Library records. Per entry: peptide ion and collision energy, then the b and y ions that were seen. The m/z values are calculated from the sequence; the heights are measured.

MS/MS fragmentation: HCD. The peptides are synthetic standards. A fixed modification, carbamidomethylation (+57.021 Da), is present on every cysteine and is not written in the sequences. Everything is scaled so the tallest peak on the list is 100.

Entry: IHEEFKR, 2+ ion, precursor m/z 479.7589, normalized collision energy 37
175.1190 41 y1
251.1503 32 b2
303.2139 5 y2
380.1928 6 b3
423.2169 100 y6^2+
450.2823 17 y3
579.3250 34 y4
708.3675 95 y5
845.4265 10 y6

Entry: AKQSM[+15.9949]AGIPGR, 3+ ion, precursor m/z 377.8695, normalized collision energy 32
165.1002 21 y3^2+
175.1190 44 y1
200.1394 4 b2
232.1404 15 y2
281.6363 1 b5^2+
317.1549 1 b6^2+
328.1979 4 b3
329.1932 100 y3
415.2299 3 b4
442.2773 7 y4
466.7346 6 y9^2+
499.2987 12 y5
562.2654 4 b5
570.3358 8 y6
633.3025 1 b6
690.3239 8 b7

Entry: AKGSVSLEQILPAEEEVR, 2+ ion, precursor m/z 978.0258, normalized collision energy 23
175.1190 5 y1
274.1874 11 y2
443.2613 13 b5
530.2933 5 b6
532.2725 10 y4
643.3774 14 b7
661.3151 3 y5
772.4199 15 b8
829.4050 100 y7
900.4785 13 b9
942.4891 66 y8
1013.5626 50 b10
1055.5731 15 y9
1126.6466 68 b11
1183.6317 21 y10
1312.6743 27 y11
1425.7584 4 y12
1512.7904 9 y13

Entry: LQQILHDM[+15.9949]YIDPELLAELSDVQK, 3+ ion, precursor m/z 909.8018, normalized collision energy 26
147.1128 8 y1
242.1499 18 b2
275.1714 10 y2
370.2085 6 b3
374.2398 9 y3
483.2926 3 b4
489.2667 22 y4
498.2526 9 b8^2+
558.3190 1 y10^2+
576.2988 36 y5
579.7842 16 b9^2+
596.3766 2 b5
622.8403 6 y11^2+
636.3263 4 b10^2+
671.3666 45 y12^2+
689.3828 35 y6
693.8397 34 b11^2+
728.8801 3 y13^2+
733.4355 3 b6
742.3661 5 b12^2+
806.8875 45 b13^2+
818.4254 51 y7
848.4625 4 b7
863.4294 36 b14^2+
889.4625 100 y8
919.9715 13 b15^2+
955.4901 10 b16^2+
995.4979 9 b8
1002.5466 58 y9
1020.0114 6 b17^2+
1066.5144 1 y18^2+
1115.6306 22 y10
1120.0693 1 b19^2+
1158.5612 18 b9
1179.5985 1 y20^2+
1243.6278 8 y21^2+
1244.6732 9 y11
1271.6453 36 b10
1341.7261 31 y12
1386.6722 64 b11
1456.7529 19 y13
1612.7676 7 b13
1725.8517 4 b14

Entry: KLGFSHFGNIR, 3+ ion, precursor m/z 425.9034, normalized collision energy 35
175.1190 19 y1
242.1863 2 b2
288.2030 4 y2
303.6715 1 y5^2+
335.6872 2 b6^2+
372.2010 37 y6^2+
402.2459 5 y3
415.7170 25 y7^2+
446.2762 1 b4
459.2674 73 y4
489.2512 8 y8^2+
494.7536 1 b9^2+
517.7620 35 y9^2+
533.3082 4 b5
574.3040 19 y10^2+
606.3358 100 y5
670.3671 4 b6
743.3947 22 y6
830.4268 21 y7
977.4952 2 y8
1034.5166 4 y9

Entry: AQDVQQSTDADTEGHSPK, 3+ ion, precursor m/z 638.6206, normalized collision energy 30
147.1128 2 y1
200.1030 74 b2
244.1656 24 y2
315.1299 57 b3
331.1976 21 y3
378.1878 6 y7^2+
414.1983 13 b4
435.7012 3 y8^2+
468.2565 2 y4
471.2198 19 y9^2+
525.2780 13 y5
528.7333 7 y10^2+
542.2569 9 b5
579.2571 7 y11^2+
622.7731 25 y12^2+
654.3206 11 y6
686.8024 29 y13^2+
750.8317 34 y14^2+
755.3682 22 y7
757.3475 14 b7
800.3659 29 y15^2+
857.8794 100 y16^2+
858.3952 77 b8
870.3952 21 y8
921.9086 4 y17^2+
941.4323 19 y9
1056.4592 22 y10
1157.5070 20 y11
1244.5389 32 y12
1372.5975 10 y13

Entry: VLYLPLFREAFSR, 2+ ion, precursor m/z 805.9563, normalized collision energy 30
175.1190 58 y1
213.1598 69 b2
262.1510 8 y2
376.2231 100 b3
409.2194 6 y3
480.2565 34 y4
489.3072 13 b4
561.8063 27 y9^2+
609.2991 6 y5
618.3484 7 y10^2+
699.8801 15 y11^2+
756.4221 9 y12^2+
1122.6055 24 y9
1131.6561 19 b9
1436.7937 15 b12

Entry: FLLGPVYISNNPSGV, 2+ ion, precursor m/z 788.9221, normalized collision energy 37
118.0863 8 y1
175.1077 10 y2
261.1598 66 b2
262.1397 17 y3
359.1925 100 y4
374.2438 7 b3
431.2653 6 b4
473.2354 6 y5
627.3865 8 b6
674.3104 3 y7
790.4498 15 b7
903.5339 4 b8

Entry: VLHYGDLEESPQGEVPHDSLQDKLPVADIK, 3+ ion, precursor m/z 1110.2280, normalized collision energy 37
147.1128 20 y1
213.1598 2 b2
260.1969 33 y2
350.2187 100 b3
375.2238 13 y3
446.2609 18 y4
513.2820 12 b4
545.3293 2 y5
570.3035 5 b5
642.3821 60 y6
685.3304 15 b6
713.3359 2 b13^2+
755.4662 10 y7
789.9279 4 y14^2+
798.4145 10 b7
838.4543 7 y15^2+
883.5612 8 y8
927.4570 12 b8
998.5881 4 y9
1056.4996 14 b9
1143.5317 15 b10
1223.5615 2 b22^2+
1239.7307 2 y11
1287.6090 2 b23^2+
1322.6769 2 y24^2+
1326.7627 4 y12
1408.7010 2 y26^2+
1425.6644 2 b13
1554.7070 4 b14
1578.8486 2 y14
1653.7755 2 b15
1675.9014 7 y15

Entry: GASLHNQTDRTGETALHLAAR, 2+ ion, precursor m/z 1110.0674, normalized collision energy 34
175.1190 98 y1
216.0979 16 b3
246.1561 14 y2
317.1932 26 y3
430.2773 28 y4
466.2408 52 b5
567.3362 28 y5
580.2838 40 b6
648.3625 100 y12^2+
680.4202 12 y6
708.3423 26 b7
734.8424 12 b14^2+
751.4573 17 y7
770.3610 40 b15^2+
809.3900 11 b8
820.4291 16 y15^2+
826.9030 46 b16^2+
852.5050 53 y8
877.4506 22 y16^2+
895.4324 75 b17^2+
924.4170 83 b9
945.9801 22 y17^2+
951.9745 42 b18^2+
987.4930 52 b19^2+
1002.5221 13 y18^2+
1023.0116 43 b20^2+
1038.5691 36 y10
1046.0381 15 y19^2+
1080.5181 59 b10
1139.6167 59 y11
1295.7179 65 y12
1367.6299 28 b13
1539.7146 10 b15
1652.7987 29 b16